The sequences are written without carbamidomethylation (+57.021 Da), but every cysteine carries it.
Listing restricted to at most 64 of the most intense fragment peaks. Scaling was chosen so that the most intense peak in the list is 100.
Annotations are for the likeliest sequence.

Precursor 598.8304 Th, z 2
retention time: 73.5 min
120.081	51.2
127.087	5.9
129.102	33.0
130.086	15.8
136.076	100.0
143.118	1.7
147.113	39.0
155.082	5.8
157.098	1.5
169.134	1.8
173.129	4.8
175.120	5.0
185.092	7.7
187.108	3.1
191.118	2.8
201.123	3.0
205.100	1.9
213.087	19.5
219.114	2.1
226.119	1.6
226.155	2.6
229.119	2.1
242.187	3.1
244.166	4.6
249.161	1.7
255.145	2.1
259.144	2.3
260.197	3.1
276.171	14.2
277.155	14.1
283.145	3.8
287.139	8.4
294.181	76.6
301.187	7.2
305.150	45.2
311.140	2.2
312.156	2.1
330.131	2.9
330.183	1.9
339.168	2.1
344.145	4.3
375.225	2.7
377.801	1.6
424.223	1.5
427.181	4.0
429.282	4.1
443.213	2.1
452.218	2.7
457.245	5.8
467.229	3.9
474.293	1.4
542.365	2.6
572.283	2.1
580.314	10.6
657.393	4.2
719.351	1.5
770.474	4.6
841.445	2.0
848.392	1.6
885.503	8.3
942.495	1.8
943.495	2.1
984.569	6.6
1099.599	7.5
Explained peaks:
ion	m/z
y1-H2O	129.102
y1-NH3	130.086
y1	147.113
a2	185.092
b2	213.087
y2-H2O	226.155
y2	244.166
y3	301.187
b3	312.156
int(DVD)	330.131
int(DLN(deam))	344.145
b4	427.181
y4	429.282
int(DVDL)	443.213
y5	542.365
y6	657.393
y7	770.474
y8	885.503
y9	984.569
y10	1099.599
Candidate peptides:
1) PDVDLN(deam)LKGPK (prob. 99%)
Monoisotopic mass: 1195.6449 Da
Share of listed intensity explained: 30%
Backbone bonds with an ion: 10 of 10
Source protein: Neuroblast differentiation-associated protein AHNAK (AHNAK, Q09666)
Precursor neutral mass: 1195.646 Da
Order taken from the database: none

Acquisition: Organism: Homo sapiens. Sample details: clinical group: histologically normal; time: fetal; material: heart; extract: basic reversed-phase peptide fractionation; method: basic reversed-phase fractionation, LTQ Orbitrap Elite; fraction: 11. Fragment ions were generated by HCD.